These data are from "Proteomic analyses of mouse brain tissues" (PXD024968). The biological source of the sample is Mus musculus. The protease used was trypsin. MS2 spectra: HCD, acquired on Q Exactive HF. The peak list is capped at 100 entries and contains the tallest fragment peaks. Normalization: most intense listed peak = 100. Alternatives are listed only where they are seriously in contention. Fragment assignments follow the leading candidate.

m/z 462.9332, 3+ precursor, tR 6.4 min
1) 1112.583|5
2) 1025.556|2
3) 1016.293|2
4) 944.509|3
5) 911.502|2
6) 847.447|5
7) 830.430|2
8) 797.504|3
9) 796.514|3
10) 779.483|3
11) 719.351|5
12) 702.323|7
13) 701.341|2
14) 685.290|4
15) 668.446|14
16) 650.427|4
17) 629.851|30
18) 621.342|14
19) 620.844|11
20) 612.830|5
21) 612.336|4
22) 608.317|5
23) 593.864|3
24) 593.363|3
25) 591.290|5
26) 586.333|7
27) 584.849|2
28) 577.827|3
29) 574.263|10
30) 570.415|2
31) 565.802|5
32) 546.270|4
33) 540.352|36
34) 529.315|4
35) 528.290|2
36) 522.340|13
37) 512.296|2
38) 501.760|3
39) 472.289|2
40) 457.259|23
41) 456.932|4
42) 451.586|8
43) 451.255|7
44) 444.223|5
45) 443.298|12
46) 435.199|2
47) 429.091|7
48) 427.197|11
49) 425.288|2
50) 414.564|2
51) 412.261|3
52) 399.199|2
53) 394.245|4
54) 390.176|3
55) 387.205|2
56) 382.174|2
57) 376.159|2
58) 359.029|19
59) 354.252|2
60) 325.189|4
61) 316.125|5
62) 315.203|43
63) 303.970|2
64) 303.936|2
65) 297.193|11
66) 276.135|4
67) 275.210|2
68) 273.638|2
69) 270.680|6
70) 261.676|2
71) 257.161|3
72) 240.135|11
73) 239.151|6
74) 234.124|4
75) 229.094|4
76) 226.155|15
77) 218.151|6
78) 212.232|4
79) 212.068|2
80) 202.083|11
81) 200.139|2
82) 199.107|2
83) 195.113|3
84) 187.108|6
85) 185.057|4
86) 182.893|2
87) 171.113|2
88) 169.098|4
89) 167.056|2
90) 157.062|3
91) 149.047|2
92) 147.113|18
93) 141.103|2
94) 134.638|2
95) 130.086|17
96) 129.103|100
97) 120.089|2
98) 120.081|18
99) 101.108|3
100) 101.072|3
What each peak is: 129.103: y1-H2O, 315.203: y3, 540.352: y5, 629.851: y11++, 457.259: prec-NH3+++, 147.113: y1, 120.081: imm(F), 130.086: y1-NH3, 226.155: internal KP, 621.342: y11-NH3++, 668.446: y6, 443.298: y4, 297.193: y3-H2O, 202.083: internal SN, 427.197: b4-NH3, 620.844: b11++, 574.263: b5-NH3, 702.323: b6-NH3, 586.333: y10++, 270.680: y5++, 218.151: y2, 444.223: b4, 719.351: b6, 847.447: b7, 316.125: internal SNN, 591.290: b5, 612.336: b11-NH3++, 394.245: internal PKPA, 169.098: internal PA, 529.315: y9++, 229.094: internal NN, 456.932: prec-H2O+++, 276.135: internal FQ, 796.514: y7, 101.072: imm(Q), 101.108: a1, 779.483: y7-NH3, 577.827: y10-NH3++, 257.161: internal QK, 390.176: internal NFQ, 472.289: y8++, 425.288: y4-H2O, 701.341: b6-H2O, 199.107: b2-NH3, 528.290: b9-NH3++, 141.103: internal PA-CO, 354.252: internal KPK, 200.139: y2-H2O
Peptide candidates:
1) KSNNFQKPKPAK, confident, 99%
Molecular formula: C62H103N19O17
Calculated mass: 1385.7779 Da
Share of listed intensity explained: 72%
Bond coverage: 11 of 11
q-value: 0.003
Neutral mass: 1385.778 Da
Peptide ends: one end was not made by the enzyme